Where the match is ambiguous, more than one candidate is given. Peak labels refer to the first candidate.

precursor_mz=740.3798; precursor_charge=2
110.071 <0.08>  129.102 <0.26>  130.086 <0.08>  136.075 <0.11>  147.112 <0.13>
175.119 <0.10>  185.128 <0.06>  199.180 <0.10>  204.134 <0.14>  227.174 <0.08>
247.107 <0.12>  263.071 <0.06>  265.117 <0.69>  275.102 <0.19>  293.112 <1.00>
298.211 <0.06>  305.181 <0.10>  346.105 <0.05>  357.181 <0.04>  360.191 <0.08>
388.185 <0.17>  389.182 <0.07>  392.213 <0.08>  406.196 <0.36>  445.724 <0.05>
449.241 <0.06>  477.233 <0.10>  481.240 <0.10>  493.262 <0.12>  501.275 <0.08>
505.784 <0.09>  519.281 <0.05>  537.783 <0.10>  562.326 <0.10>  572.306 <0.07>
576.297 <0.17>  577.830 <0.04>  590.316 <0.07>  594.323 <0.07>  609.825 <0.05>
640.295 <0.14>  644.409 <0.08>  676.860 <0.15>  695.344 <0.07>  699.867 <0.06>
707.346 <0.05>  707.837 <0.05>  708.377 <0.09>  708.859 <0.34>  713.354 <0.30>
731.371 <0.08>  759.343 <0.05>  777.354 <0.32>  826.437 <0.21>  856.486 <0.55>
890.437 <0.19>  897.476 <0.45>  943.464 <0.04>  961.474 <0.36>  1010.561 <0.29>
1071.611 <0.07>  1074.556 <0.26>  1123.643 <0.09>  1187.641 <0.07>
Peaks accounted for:
147.112 → y1 +K
204.134 → y2 +G
305.181 → y3 +T
392.213 → y4 +S
493.262 → y5 +T
640.295 → y6 +M(+15.99)
777.354 → y7 +H
389.182 → y7(2+)
890.437 → y8 +L
445.724 → y8(2+)
961.474 → y9 +A
481.240 → y9(2+)
1074.556 → y10 +I
537.783 → y10(2+)
1187.641 → y11 +I
594.323 → y11(2+)
293.112 → b2 +EY
406.196 → b3 +I
519.281 → b4 +I
590.316 → b5 +A
129.102 → y1-H2O
130.086 → y1-NH3
576.297 → y6-CH4SO
713.354 → y7-CH4SO
759.343 → y7-H2O
357.181 → y7-CH4SO(2+)
826.437 → y8-CH4SO
897.476 → y9-CH4SO
943.464 → y9-H2O
449.241 → y9-CH4SO(2+)
1010.561 → y10-CH4SO
505.784 → y10-CH4SO(2+)
1123.643 → y11-CH4SO
275.102 → b2-H2O
388.185 → b3-H2O
501.275 → b4-H2O
572.306 → b5-H2O
265.117 → a2
562.326 → a5
708.377 → p-CH4SO(2+)
731.371 → p-H2O(2+)
185.128 → IA internal
199.180 → II-CO internal
227.174 → II internal
298.211 → IIA internal
110.071 → immonium H
136.075 → immonium Y
Peptide matches:
  EYIIALHM(+15.99)TSTGK | confident, 99%
Elemental formula: C65H106N16O21S
Precursor error: +0.8 ppm
Cleavages seen: 11 of 12
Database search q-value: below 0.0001
Protein match: Recoverin (rcvrn2, Q6PC38)
Organism: Danio rerio
Residues whose order the peaks leave open: E1-Y2

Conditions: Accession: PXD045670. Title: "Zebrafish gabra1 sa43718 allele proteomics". organism=Danio rerio. Sample conditions: material: whole brain homogenate. Cleavage enzyme: trypsin. Mass spectrometer: Q Exactive.